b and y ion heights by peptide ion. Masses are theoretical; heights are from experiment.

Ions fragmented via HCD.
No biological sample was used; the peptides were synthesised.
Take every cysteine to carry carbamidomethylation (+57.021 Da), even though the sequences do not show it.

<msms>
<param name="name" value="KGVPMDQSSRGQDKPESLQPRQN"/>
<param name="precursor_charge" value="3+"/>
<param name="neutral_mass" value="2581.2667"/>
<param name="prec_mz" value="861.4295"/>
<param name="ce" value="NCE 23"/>
<mzs>285.192 534.775 598.823 628.312 693.825 757.873 977.988 1035.008 1068.543 1149.548 1196.638 1227.593</mzs>
<intensities>38 12 15 17 68 48 35 10 20 100 21 11</intensities>
<ann>"b3" "y9^2" "y10^2" "b6" "b13^2" "b14^2" "y17^2" "b19^2" "y9" "y20^2" "y10" "y22^2"</ann>
</msms>

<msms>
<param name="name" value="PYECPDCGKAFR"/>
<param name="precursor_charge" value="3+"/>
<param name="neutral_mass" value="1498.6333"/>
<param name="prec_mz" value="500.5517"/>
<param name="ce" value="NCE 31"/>
<mzs>175.119 261.123 261.163 289.674 322.187 369.689 390.166 393.224 427.203 475.729 521.319 550.197 555.745 578.341 620.266 701.798 738.372 762.276 853.398 950.451 1110.482 1239.525</mzs>
<intensities>16 31 2 4 10 49 15 37 9 100 10 24 93 32 45 58 34 9 15 94 13 1</intensities>
<ann>"y1" "b2" "y4^2" "y5^2" "y2" "y6^2" "b3" "y3" "y7^2" "y8^2" "y4" "b4" "y9^2" "y5" "y10^2" "y11^2" "y6" "b6" "y7" "y8" "y9" "y10"</ann>
</msms>

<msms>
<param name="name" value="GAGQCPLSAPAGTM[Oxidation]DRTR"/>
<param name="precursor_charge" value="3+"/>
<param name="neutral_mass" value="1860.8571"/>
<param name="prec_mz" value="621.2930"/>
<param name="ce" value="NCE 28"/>
<mzs>129.066 175.119 186.087 216.638 274.151 314.146 426.703 432.268 474.177 510.748 546.267 571.229 589.783 646.325 684.313 694.851 771.345 774.867 838.896 867.406 1020.489</mzs>
<intensities>4 1 9 1 1 6 1 2 7 5 5 1 10 5 1 100 1 40 1 4 1</intensities>
<ann>"b2" "y1" "b3" "y3^2" "y4^2" "b4" "y7^2" "y3" "b5" "y9^2" "y10^2" "b6" "y11^2" "y12^2" "b7" "y13^2" "b8" "y14^2" "y15^2" "y16^2" "y9"</ann>
</msms>

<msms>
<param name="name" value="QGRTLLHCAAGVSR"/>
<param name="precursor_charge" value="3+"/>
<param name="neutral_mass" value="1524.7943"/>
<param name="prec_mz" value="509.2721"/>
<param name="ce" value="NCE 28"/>
<mzs>175.119 262.151 278.664 360.677 361.219 403.735 418.241 429.206 443.236 483.751 485.748 489.278 519.269 554.788 556.320 560.315 583.298 592.814 632.833 669.404 699.375 720.346 806.463 857.405</mzs>
<intensities>14 5 3 16 3 62 30 46 2 57 5 61 33 17 12 84 7 3 5 77 5 100 19 8</intensities>
<ann>"y1" "y2" "b5^2" "y7^2" "y3" "b7^2" "y4" "y8^2" "b4" "b8^2" "y9^2" "y5" "b9^2" "b10^2" "b5" "y6" "b11^2" "y11^2" "b12^2" "b6" "y13^2" "y7" "b7" "y8"</ann>
</msms>

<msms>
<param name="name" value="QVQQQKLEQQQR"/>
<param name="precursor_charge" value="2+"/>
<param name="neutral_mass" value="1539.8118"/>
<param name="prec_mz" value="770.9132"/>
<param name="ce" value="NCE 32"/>
<mzs>175.119 228.134 303.178 356.193 431.236 465.262 484.251 559.295 593.320 612.310 657.350 688.337 706.884 801.421 853.489 929.516 982.532 1057.575 1110.590 1185.633 1313.692</mzs>
<intensities>29 30 20 31 22 5 17 55 7 6 44 85 29 100 6 73 7 56 4 51 49</intensities>
<ann>"y1" "b2" "y2" "b3" "y3" "y7^2" "b4" "y4" "y9^2" "b5" "y10^2" "y5" "y11^2" "y6" "b7" "y7" "b8" "y8" "b9" "y9" "y10"</ann>
</msms>

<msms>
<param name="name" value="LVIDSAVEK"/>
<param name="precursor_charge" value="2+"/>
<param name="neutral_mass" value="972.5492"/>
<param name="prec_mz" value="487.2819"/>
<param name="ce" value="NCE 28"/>
<mzs>147.113 213.160 276.155 326.244 375.224 381.206 430.740 441.271 446.261 533.293 599.340 648.320 761.404 860.472</mzs>
<intensities>1 32 5 1 3 3 1 1 2 13 1 25 100 11</intensities>
<ann>"y1" "b2" "y2" "b3" "y3" "y7^2" "y8^2" "b4" "y4" "y5" "b6" "y6" "y7" "y8"</ann>
</msms>

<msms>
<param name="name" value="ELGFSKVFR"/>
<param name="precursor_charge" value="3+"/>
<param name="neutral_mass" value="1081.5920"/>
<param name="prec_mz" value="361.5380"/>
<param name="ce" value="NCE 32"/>
<mzs>175.119 243.134 275.179 318.695 322.187 392.229 420.740 421.256 477.282 549.351 636.383 783.451 840.473</mzs>
<intensities>34 4 11 32 32 16 43 100 2 31 89 3 3</intensities>
<ann>"y1" "b2" "y4^2" "y5^2" "y2" "y6^2" "y7^2" "y3" "y8^2" "y4" "y5" "y6" "y7"</ann>
</msms>

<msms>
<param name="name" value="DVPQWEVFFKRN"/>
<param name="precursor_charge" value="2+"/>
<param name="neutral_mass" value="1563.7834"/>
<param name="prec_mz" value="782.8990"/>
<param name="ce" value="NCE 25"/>
<mzs>133.061 215.103 289.162 312.155 417.257 440.214 563.296 564.325 626.293 627.325 675.851 711.394 716.872 725.385 755.336 810.462 854.404 939.505 1001.473 1125.584 1148.541 1253.643 1350.695</mzs>
<intensities>1 2 2 1 1 1 1 2 1 1 100 3 3 8 1 3 1 3 1 3 1 1 1</intensities>
<ann>"y1" "b2" "y2" "b3" "y3" "b4" "y8^2" "y4" "b5" "y9^2" "y10^2" "y5" "b11^2" "y11^2" "b6" "y6" "b7" "y7" "b8" "y8" "b9" "y9" "y10"</ann>
</msms>

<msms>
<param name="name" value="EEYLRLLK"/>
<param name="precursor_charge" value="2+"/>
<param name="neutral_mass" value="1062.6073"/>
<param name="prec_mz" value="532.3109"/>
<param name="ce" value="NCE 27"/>
<mzs>147.113 259.092 260.197 373.281 402.716 403.268 422.156 467.790 529.382 642.466 691.341 804.425 805.529 917.509 934.572</mzs>
<intensities>82 48 20 10 11 54 9 41 32 36 13 30 100 83 10</intensities>
<ann>"y1" "b2" "y2" "y3" "b6^2" "y6^2" "b3" "y7^2" "y4" "y5" "b5" "b6" "y6" "b7" "y7"</ann>
</msms>

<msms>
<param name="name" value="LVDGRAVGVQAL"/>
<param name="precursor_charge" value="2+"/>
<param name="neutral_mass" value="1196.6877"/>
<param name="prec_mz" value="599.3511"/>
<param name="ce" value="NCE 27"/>
<mzs>132.102 203.139 213.160 328.187 331.198 384.722 430.266 434.256 487.287 498.285 533.804 541.309 542.809 586.356 612.346 657.393 711.415 768.436 813.494 867.505 870.516 985.543 995.563 1066.600 1084.611</mzs>
<intensities>35 71 49 8 31 7 2 15 5 65 40 6 2 2 9 1 47 25 1 100 7 57 65 14 4</intensities>
<ann>"y1" "y2" "b2" "b3" "y3" "b8^2" "y4" "b9^2" "y5" "b10^2" "b11^2" "b5" "y11^2" "y6" "b6" "y7" "b7" "b8" "y8" "b9" "y9" "y10" "b10" "b11" "y11"</ann>
</msms>